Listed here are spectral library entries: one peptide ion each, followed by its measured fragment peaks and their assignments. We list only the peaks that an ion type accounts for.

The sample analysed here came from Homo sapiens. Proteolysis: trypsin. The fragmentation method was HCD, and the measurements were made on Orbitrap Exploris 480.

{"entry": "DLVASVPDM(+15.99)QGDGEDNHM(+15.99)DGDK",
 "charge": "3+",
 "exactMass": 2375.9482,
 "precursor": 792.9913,
 "x": [129.102, 143.118, 147.113, 171.113, 201.123, 213.087, 229.118, 240.134, 258.145, 319.162, 328.187, 360.123, 399.223, 434.188, 468.245, 486.255, 488.182, 517.225, 567.316, 581.224, 653.239, 660.228, 718.277, 864.822, 865.325, 896.823, 897.323, 947.359, 1069.420, 1076.399, 1133.411, 1134.420, 1184.442, 1185.443, 1241.472, 1248.445, 1305.471],
 "i": [436, 451, 589, 1067, 9496, 913, 9999, 1891, 951, 1847, 4018, 1516, 897, 1213, 1426, 457, 865, 571, 260, 870, 182, 1187, 620, 3037, 4638, 2578, 4941, 992, 788, 258, 887, 888, 261, 278, 546, 521, 795],
 "ann": ["y1-H2O", "internal-VA-CO", "y1", "internal-VA", "a2", "internal-PD", "b2", "internal-VAS-H2O", "internal-VAS", "y3", "b3", "internal-PDM(+15.99)", "b4", "y4", "b5-H2O", "b5", "internal-PDM(+15.99)Q", "y5-CH4SO", "b6-H2O", "y5", "y12++", "internal-PDM(+15.99)QGD", "y6", "y16-CH4SO++", "y16-CH4SO++ isotope", "y16++", "y16++ isotope", "y8", "y10-CH4SO", "y9", "y10", "y10 isotope", "y11-CH4SO", "y11-CH4SO isotope", "y12-CH4SO", "y11", "y12"]}
Estimated confidence: 99%